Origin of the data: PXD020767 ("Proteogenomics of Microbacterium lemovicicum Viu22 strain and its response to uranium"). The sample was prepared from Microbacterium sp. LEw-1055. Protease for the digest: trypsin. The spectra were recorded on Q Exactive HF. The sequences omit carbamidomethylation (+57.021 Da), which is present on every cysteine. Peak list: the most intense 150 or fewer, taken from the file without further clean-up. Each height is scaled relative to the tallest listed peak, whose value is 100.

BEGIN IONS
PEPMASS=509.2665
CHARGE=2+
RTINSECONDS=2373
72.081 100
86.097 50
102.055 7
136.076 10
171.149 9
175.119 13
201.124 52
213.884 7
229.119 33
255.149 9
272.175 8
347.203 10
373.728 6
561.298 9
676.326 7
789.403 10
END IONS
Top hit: VEIDVDTAR (99%)
Mods: none
Monoisotopic mass: 1016.5138 Da
Measured neutral mass: 1016.518 Da
Stretches of unproven order: V1-E2, V5-D6, T7-A8
Marked peaks: [(72.081, "imm. V"), (201.124, "a2"), (86.097, "imm. L/I"), (229.119, "b2"), (175.119, "y1"), (347.203, "y3"), (789.403, "y7"), (561.298, "y5"), (676.326, "y6"), (102.055, "imm. E")]